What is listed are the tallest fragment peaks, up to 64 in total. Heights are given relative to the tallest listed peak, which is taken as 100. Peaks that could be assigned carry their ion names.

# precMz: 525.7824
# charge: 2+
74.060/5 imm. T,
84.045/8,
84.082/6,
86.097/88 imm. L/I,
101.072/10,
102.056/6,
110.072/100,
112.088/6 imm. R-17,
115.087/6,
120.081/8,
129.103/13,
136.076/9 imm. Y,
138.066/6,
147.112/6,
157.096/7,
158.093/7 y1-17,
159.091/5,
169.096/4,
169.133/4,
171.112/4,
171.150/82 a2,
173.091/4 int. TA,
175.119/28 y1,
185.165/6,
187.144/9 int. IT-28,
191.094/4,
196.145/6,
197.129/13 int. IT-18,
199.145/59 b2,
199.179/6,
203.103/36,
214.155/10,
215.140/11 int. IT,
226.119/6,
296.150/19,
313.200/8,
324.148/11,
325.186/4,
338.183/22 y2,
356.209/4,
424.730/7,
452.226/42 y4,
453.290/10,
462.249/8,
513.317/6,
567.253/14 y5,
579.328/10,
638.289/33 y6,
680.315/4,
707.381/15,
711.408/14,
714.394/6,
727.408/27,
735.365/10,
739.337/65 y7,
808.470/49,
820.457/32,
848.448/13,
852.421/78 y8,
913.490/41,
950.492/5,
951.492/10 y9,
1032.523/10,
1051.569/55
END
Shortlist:
1. VVITADGGYR (99%)
Molecular formula: C46H75N13O15; Precursor mass error: -0.3 ppm; Species: Streptomyces rimosus; Neutral mass: 1049.550 Da; Stretches of unproven order: none

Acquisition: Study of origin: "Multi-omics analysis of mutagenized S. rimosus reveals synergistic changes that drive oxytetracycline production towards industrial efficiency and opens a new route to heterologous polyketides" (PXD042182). This sample is of Streptomyces rimosus subsp. rimosus origin. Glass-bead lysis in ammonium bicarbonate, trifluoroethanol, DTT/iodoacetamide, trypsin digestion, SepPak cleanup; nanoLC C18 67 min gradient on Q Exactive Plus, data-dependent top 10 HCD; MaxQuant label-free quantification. Sample conditions: material: cells. Proteolytic enzyme: trypsin. Multiply charged fragments may be listed at their singly charged m/z, since the data were charge-deconvoluted.